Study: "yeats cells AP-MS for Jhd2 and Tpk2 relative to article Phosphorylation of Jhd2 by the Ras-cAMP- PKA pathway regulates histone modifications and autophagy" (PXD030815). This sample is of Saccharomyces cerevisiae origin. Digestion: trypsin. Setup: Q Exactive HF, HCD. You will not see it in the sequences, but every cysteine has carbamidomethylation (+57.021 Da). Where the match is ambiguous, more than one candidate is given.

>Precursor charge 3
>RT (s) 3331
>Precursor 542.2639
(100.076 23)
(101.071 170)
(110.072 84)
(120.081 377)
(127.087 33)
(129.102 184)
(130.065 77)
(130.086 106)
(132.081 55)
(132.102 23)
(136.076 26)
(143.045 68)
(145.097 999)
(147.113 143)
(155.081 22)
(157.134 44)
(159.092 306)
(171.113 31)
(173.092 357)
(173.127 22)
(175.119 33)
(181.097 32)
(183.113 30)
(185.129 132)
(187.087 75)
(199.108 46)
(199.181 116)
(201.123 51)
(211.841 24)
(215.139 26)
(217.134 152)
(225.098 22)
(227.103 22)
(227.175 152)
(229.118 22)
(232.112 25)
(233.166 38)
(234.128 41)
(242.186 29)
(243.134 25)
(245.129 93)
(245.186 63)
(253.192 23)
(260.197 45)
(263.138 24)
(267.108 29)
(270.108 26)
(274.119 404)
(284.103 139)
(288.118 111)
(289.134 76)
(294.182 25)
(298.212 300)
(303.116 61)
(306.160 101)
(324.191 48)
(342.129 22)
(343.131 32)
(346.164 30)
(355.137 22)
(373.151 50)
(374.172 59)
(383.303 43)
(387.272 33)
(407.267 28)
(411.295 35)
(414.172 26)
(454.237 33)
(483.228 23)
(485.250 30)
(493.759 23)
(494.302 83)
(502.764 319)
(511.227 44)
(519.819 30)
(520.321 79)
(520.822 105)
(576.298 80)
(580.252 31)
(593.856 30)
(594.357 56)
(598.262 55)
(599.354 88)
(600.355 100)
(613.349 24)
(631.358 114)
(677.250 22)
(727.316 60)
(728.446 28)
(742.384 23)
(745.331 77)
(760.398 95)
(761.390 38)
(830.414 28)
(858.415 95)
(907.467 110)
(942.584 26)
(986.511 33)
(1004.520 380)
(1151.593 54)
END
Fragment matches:
  145.097 a_2
  1004.520 y_8
  120.081 F immonium
  173.092 b_2
  502.764 y_8++
  159.092 W immonium
  129.102 y_1-H2O
  217.134 int. FP-CO
  147.113 y_1
  631.358 y_5
  288.118 b_3
  907.467 y_7
  130.086 y_1-NH3
  760.398 y_6
  245.129 int. FP
  110.072 H immonium
  494.302 y_4
  576.298 y_9++
  745.331 int. PFEHSF
  374.172 int. PFE
  598.262 int. PFEHS
  1151.593 y_9
  373.151 int. ADW
  260.197 y_2
  511.227 int. PFEH
  986.511 y_8-H2O
  454.237 y_7++
  485.250 int. HSFL
  242.186 y_2-H2O
  267.108 int. EH
  407.267 y_3
  270.108 b_3-H2O
  613.349 y_5-H2O
  742.384 y_6-H2O
  493.759 y_8-H2O++
  155.081 b_2-H2O
  225.098 int. HS
Interpretation: TADWFPFEHSFLK (confidence 99%)
PTMs: none; Formula: C80H105N17O20; Error: -1.4 ppm; Share of listed intensity explained: 56%; Cleavages seen: 11 of 12; Precursor neutral mass: 1623.770 Da; Order taken from the database: T1-A2